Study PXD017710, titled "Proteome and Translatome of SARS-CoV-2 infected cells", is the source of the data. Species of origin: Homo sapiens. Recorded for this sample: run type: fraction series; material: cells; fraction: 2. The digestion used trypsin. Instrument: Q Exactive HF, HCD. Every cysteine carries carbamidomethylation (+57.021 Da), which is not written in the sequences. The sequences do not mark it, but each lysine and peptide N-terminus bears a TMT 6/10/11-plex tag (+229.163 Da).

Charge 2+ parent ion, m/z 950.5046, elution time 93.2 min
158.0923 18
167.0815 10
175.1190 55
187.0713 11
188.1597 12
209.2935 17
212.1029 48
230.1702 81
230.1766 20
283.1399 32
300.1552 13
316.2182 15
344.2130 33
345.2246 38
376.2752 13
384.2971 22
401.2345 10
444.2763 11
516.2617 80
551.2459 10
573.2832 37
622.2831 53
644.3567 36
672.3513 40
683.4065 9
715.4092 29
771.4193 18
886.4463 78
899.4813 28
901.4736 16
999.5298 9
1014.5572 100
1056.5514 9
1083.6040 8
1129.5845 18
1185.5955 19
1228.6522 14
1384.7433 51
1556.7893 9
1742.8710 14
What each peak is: y1-NH3 158.0923, y1 175.1190, internal GE 187.0713, tag ion 230.1702, internal IGE 300.1552, a1 316.2182, b1 344.2130, y3 345.2246, b2 401.2345, b3 516.2617, b4 573.2832, a5 644.3567, b5 672.3513, y6 715.4092, b6 771.4193, b7 886.4463, y8 901.4736, b8 999.5298, y9 1014.5572, b9 1056.5514, y10 1129.5845, b10 1185.5955, y11 1228.6522, y13 1384.7433, y15 1556.7893
Possible identities:
* NGDGVVDIGELQEGLR (confidence 99%)
Mass error: +2.4 ppm
Matched intensity: 73%
Bond coverage: 12 of 15
Protein: Mitochondrial adenyl nucleotide antiporter SLC25A24 (SLC25A24, Q6NUK1)
Location: 34-49
Precursor neutral mass: 1898.995 Da
Residues the ladder does not order: L11-E13, G14-L15